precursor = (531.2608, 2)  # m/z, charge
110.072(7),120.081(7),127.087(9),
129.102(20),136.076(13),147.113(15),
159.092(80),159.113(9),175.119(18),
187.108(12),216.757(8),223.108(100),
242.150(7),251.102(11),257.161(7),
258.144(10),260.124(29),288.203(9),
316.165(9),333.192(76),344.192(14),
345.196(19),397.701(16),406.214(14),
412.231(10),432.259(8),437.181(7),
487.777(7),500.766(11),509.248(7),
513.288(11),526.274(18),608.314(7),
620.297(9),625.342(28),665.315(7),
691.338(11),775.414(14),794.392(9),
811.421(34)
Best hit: SYWVNHQK (very high)
Modified residues: none
Calculated monoisotopic mass: 1060.5090 Da
Precursor error: -1.9 ppm
Matched intensity: 57%
Bonds covered: 5 of 7
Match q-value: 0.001
Peak annotations: 147.113 (y1), 412.231 (y3), 526.274 (y4), 625.342 (y5), 811.421 (y6), 406.214 (y6²⁺), 251.102 (b2), 437.181 (b3), 129.102 (y1-H2O), 257.161 (y2-H2O), 258.144 (y2-NH3), 509.248 (y4-NH3), 608.314 (y5-NH3), 794.392 (y6-NH3), 397.701 (y6-NH3²⁺), 223.108 (a2), 110.072 (H immonium), 136.076 (Y immonium), 159.092 (W immonium)

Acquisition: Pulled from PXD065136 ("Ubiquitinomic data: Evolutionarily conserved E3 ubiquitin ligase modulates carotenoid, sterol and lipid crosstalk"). The sample was sourced from Phaffia rhodozyma. Digest: trypsin. Recorded with HCD fragmentation (instrument: Q Exactive HF-X).